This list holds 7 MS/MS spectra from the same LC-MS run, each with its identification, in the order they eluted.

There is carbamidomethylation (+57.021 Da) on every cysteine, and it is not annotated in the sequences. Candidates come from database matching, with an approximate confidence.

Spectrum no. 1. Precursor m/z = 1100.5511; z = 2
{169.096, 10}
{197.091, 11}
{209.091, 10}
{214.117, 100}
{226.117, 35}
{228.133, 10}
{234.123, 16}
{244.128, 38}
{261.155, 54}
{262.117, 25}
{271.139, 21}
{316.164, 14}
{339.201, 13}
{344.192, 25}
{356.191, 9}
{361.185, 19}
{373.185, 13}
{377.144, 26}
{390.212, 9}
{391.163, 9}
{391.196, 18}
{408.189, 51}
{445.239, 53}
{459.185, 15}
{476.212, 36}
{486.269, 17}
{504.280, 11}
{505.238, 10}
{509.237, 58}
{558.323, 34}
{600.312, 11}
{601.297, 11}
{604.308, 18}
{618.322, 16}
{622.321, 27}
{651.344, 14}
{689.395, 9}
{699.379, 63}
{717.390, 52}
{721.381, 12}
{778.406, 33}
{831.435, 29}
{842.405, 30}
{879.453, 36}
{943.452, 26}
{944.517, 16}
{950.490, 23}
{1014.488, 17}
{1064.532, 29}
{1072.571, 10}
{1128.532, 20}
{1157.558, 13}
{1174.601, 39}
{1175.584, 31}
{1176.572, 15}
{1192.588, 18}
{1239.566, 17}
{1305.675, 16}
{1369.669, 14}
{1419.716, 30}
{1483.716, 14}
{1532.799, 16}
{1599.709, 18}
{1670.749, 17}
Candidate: VNFDKLNLQNATGYLTM[Oxidation]NK
Estimated confidence: 99%
Precursor mass error: -5.3 ppm
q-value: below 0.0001
Taxon: Flavobacterium johnsoniae
Neutral mass: 2199.088 Da
Ions assigned:
261.155  y2
408.189  y3
509.237  y4
622.321  y5
842.405  y7
943.452  y8
1014.488  y9
1128.532  y10
1369.669  y12
1483.716  y13
214.117  b2
361.185  b3
476.212  b4
604.308  b5
717.390  b6
831.435  b7
944.517  b8
1072.571  b9
244.128  y2-NH3
344.192  y3-CH4SO
391.163  y3-NH3
445.239  y4-CH4SO
558.323  y5-CH4SO
721.381  y6-CH4SO
778.406  y7-CH4SO
879.453  y8-CH4SO
950.490  y9-CH4SO
1064.532  y10-CH4SO
1192.588  y11-CH4SO
1239.566  y11-NH3
1305.675  y12-CH4SO
1419.716  y13-CH4SO
1532.799  y14-CH4SO
197.091  b2-NH3
459.185  b4-NH3
699.379  b6-H2O
689.395  a6
228.133  int. LN
234.123  int. NF-CO
262.117  int. NF
356.191  int. NLQ
377.144  int. NFD
391.196  int. FDK
504.280  int. FDKL
505.238  int. NFDK

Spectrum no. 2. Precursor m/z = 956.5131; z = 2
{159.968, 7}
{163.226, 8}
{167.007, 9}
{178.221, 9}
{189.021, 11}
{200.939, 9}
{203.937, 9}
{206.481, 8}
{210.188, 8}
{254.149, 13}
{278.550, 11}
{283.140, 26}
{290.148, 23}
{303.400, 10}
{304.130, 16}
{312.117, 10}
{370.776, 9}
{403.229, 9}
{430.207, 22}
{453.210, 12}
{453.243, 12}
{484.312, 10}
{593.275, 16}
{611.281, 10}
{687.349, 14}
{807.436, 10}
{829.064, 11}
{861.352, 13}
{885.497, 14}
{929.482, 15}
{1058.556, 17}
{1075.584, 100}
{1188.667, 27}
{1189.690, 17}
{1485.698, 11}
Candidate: AAFYSAILPGLGQAYNKK
Estimated confidence: 90%
Precursor mass error: -7.2 ppm
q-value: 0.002
Taxon: Flavobacterium johnsoniae
Neutral mass: 1911.012 Da
Ions assigned:
1075.584  y10
1188.667  y11
290.148  b3
453.210  b4
611.281  b6
1058.556  y10-NH3
593.275  b6-H2O
453.243  int. PGLGQ

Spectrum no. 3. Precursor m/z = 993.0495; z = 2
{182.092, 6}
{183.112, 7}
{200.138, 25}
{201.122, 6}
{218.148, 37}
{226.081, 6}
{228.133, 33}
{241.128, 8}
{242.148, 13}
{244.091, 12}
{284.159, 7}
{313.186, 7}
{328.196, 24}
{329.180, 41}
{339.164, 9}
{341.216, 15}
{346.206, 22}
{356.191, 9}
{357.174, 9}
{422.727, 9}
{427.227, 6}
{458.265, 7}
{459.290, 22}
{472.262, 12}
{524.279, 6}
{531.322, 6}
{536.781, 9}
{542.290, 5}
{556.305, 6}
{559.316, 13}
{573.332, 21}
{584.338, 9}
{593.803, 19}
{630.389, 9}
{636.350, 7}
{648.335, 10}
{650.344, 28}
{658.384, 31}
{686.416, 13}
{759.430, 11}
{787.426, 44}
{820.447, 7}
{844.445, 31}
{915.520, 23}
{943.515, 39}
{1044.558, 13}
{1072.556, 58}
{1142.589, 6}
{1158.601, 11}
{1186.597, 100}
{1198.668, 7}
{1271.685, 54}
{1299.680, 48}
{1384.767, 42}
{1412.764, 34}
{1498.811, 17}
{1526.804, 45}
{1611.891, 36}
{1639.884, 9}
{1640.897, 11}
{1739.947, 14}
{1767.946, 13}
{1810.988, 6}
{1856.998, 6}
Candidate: TRTSLVEGVENILNLQAK
Estimated confidence: 99%
Precursor mass error: -5.5 ppm
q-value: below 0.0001
Taxon: Flavobacterium johnsoniae
Neutral mass: 1984.084 Da
Ions assigned:
218.148  y2
346.206  y3
459.290  y4
573.332  y5
686.416  y6
1198.668  y11
559.316  b5
658.384  b6
787.426  b7
844.445  b8
943.515  b9
472.262  b9^2
1072.556  b10
536.781  b10^2
1186.597  b11
593.803  b11^2
1299.680  b12
650.344  b12^2
1412.764  b13
1526.804  b14
1639.884  b15
820.447  b15^2
1767.946  b16
200.138  y2-H2O
201.122  y2-NH3
328.196  y3-H2O
329.180  y3-NH3
556.305  y5-NH3
241.128  b2-NH3
542.290  b5-NH3
531.322  a5
630.389  a6
759.430  a7
915.520  a9
1044.558  a10
1158.601  a11
1271.685  a12
1384.767  a13
1498.811  a14
1611.891  a15
1739.947  a16
226.081  int. EN-H2O
228.133  int. NI
242.148  int. LQ
244.091  int. EN
313.186  int. LQA
339.164  int. ENI-H2O
341.216  int. NIL
356.191  int. NLQ
357.174  int. ENI
427.227  int. NLQA
1640.897  b15 13C

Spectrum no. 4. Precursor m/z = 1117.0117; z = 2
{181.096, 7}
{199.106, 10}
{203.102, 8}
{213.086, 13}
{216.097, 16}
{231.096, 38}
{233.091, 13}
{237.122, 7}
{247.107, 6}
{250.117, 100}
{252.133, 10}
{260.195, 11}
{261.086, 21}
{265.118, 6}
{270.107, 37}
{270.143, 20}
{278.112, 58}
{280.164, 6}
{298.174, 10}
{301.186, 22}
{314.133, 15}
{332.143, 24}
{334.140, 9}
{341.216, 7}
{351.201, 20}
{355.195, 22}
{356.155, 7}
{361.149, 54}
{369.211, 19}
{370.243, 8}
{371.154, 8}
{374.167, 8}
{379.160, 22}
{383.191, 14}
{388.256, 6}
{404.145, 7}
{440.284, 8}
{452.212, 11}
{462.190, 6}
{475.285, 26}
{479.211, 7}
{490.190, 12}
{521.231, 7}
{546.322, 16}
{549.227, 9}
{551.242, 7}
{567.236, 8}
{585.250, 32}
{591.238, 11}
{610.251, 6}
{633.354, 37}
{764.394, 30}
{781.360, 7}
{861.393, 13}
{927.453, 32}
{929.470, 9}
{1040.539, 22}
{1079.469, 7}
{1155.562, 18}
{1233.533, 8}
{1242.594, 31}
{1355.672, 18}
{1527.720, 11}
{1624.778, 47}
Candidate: NYTETPGDISDLYMSASQIK
Estimated confidence: 99%
Precursor mass error: -7.5 ppm
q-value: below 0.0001
Taxon: Flavobacterium johnsoniae
Neutral mass: 2232.009 Da
Ions assigned:
260.195  y2
388.256  y3
475.285  y4
546.322  y5
633.354  y6
764.394  y7
927.453  y8
1040.539  y9
1155.562  y10
1242.594  y11
1355.672  y12
1527.720  y14
1624.778  y15
278.112  b2
379.160  b3
370.243  y3-H2O
261.086  b2-NH3
361.149  b3-H2O
490.190  b4-H2O
591.238  b5-H2O
250.117  a2
181.096  int. TP-H2O
199.106  int. TP
203.102  int. TE-CO
213.086  int. TE-H2O
216.097  int. SQ
231.096  int. TE
237.122  int. YT-CO
247.107  int. YT-H2O
265.118  int. YT
270.107  int. PGD
314.133  int. TET-H2O
332.143  int. TET
371.154  int. TPGD
374.167  int. SASQ
383.191  int. PGDI
479.211  int. SDLY
585.250  int. PGDISD

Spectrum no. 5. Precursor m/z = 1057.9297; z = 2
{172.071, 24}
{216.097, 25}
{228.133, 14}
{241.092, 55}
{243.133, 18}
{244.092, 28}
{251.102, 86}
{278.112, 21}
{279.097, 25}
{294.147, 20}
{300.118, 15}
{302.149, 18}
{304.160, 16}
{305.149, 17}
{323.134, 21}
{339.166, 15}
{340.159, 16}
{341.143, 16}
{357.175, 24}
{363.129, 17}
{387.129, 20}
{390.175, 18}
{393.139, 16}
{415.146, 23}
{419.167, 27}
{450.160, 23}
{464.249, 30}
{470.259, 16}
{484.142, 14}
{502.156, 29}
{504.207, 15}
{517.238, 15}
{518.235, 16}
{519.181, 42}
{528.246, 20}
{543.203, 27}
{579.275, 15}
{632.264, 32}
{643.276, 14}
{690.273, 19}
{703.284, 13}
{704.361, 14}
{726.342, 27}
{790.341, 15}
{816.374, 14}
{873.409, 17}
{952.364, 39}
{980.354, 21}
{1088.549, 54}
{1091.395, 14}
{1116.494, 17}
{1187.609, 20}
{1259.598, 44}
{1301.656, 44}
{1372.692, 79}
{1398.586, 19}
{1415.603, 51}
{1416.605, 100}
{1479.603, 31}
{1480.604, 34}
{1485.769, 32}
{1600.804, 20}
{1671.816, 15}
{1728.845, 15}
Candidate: DYNGSVPSDDQFFDSFM[Oxidation]K
Estimated confidence: 90%
Precursor mass error: -6.0 ppm
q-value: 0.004
Taxon: Flavobacterium johnsoniae
Neutral mass: 2113.845 Da
Ions assigned:
294.147  y2
528.246  y4
643.276  y5
790.341  y6
1479.603  y12
279.097  b2
393.139  b3
450.160  b4
464.249  y4-CH4SO
579.275  y5-CH4SO
726.342  y6-CH4SO
873.409  y7-CH4SO
1116.494  y9-CH4SO
1415.603  y12-CH4SO
519.181  b5-H2O
251.102  a2
1480.604  y12 13C

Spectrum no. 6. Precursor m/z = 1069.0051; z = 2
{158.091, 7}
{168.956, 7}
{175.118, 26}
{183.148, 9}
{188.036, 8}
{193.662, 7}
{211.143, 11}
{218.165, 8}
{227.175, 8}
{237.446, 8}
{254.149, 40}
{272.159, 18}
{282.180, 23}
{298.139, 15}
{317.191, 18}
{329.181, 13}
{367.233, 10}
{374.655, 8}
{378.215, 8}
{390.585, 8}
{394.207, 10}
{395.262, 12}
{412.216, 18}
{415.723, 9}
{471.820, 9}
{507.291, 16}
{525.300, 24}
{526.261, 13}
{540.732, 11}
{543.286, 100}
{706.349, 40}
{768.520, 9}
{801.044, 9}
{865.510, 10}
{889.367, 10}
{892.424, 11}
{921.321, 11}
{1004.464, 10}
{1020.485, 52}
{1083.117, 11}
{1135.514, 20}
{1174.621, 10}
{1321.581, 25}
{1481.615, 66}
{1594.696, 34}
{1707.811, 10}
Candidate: GTIGTLICWDQWYPEAAR
Estimated confidence: 99%
Precursor mass error: -6.6 ppm
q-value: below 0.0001
Taxon: Flavobacterium johnsoniae
Neutral mass: 2135.996 Da
Ions assigned:
175.118  y1
317.191  y3
543.286  y5
706.349  y6
892.424  y7
1020.485  y8
1135.514  y9
1321.581  y10
1481.615  y11
1594.696  y12
272.159  b3
329.181  b4
158.091  y1-NH3
526.261  y5-NH3
254.149  b3-H2O
412.216  b5-H2O
525.300  b6-H2O
227.175  int. LI
298.139  int. PEA

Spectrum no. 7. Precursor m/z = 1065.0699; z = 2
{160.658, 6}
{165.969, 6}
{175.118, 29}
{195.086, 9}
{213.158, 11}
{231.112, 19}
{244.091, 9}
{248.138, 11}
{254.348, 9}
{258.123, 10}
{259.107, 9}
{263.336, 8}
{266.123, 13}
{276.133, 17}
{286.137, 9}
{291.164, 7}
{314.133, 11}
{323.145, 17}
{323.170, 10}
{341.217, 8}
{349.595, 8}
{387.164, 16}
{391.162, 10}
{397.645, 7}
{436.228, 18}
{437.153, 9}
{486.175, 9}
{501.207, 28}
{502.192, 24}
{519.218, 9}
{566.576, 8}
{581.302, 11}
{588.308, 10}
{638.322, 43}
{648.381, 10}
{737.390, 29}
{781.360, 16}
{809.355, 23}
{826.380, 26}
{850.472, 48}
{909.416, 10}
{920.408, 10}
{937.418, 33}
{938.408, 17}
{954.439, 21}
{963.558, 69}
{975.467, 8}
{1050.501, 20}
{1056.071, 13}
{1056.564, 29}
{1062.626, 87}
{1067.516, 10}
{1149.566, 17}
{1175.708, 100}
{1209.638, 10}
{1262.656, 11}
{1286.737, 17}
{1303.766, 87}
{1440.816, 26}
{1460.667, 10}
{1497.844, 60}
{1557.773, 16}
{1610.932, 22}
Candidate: QFQDLGHQIVILVGSFTAR
Estimated confidence: 99%
Precursor mass error: -8.3 ppm
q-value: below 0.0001
Taxon: Flavobacterium johnsoniae
Neutral mass: 2128.125 Da
Ions assigned:
175.118  y1
581.302  y5
638.322  y6
737.390  y7
850.472  y8
963.558  y9
1062.626  y10
1175.708  y11
1303.766  y12
1440.816  y13
1497.844  y14
1610.932  y15
276.133  b2
519.218  b4
826.380  b7
954.439  b8
1067.516  b9
1286.737  y12-NH3
258.123  b2-H2O
259.107  b2-NH3
387.164  b3-NH3
501.207  b4-H2O
502.192  b4-NH3
809.355  b7-NH3
937.418  b8-NH3
1050.501  b9-NH3
1149.566  b10-NH3
1262.656  b11-NH3
248.138  a2
1056.071  precursor-H2O^2
1056.564  precursor-NH3^2
195.086  int. GH
213.158  int. IV
244.091  int. QD
266.123  int. HQ
286.137  int. DLG
323.145  int. GHQ
341.217  int. QIV
391.162  int. FQD
436.228  int. LGHQ

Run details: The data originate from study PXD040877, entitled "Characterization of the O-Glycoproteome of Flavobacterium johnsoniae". This sample is of Flavobacterium johnsoniae UW101 origin. The sample: strain: UW101; material: soluble fraction; extract: SDS-PAGE gel bands, trypsin digest. The proteins had been digested by trypsin. Spectra were acquired on Orbitrap Fusion Lumos.